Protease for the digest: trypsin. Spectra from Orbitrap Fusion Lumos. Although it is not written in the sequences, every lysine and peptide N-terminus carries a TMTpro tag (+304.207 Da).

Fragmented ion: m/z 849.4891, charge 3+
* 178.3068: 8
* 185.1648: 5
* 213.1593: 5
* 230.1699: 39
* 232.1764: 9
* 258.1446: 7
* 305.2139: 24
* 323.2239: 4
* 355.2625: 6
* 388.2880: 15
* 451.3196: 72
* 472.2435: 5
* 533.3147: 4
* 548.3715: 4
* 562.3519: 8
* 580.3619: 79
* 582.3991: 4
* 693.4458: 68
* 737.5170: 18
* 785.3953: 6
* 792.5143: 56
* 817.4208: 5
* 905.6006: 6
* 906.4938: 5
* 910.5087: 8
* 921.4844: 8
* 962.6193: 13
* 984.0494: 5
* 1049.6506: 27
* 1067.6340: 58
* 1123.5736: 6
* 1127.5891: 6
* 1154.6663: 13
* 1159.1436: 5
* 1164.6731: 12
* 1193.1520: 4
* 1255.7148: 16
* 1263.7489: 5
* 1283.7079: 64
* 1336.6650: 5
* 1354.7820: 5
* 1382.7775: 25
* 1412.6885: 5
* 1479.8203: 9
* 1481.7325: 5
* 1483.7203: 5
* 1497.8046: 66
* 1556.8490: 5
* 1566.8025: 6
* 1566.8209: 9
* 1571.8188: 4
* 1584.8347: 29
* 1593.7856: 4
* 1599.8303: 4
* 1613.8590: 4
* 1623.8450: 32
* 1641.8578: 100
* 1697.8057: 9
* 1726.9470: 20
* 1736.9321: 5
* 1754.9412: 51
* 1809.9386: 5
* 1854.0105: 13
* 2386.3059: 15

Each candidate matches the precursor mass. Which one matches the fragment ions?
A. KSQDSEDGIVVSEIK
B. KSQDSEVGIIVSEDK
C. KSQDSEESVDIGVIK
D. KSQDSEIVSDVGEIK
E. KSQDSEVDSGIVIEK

E - KSQDSEVDSGIVIEK.

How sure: confident, 99%
Fragment annotation: 185.1648 [internal IV-CO], 213.1593 [internal IV], 258.1446 [internal SGI], 305.2139 [whole tag], 451.3196 [y1], 562.3519 [y2-H2O], 580.3619 [y2], 693.4458 [y3], 737.5170 [b1], 792.5143 [y4], 905.6006 [y5], 962.6193 [y6], 984.0494 [b13^2], 1049.6506 [y7], 1067.6340 [b4], 1154.6663 [b5], 1164.6731 [y8], 1255.7148 [a6], 1263.7489 [y9], 1283.7079 [b6], 1354.7820 [a7], 1382.7775 [b7], 1479.8203 [y11], 1497.8046 [b8], 1556.8490 [a9], 1566.8209 [b9-H2O], 1584.8347 [b9], 1613.8590 [a10], 1623.8450 [b10-H2O], 1641.8578 [b10], 1726.9470 [a11], 1736.9321 [b11-H2O], 1754.9412 [b11], 1809.9386 [y14], 1854.0105 [b12]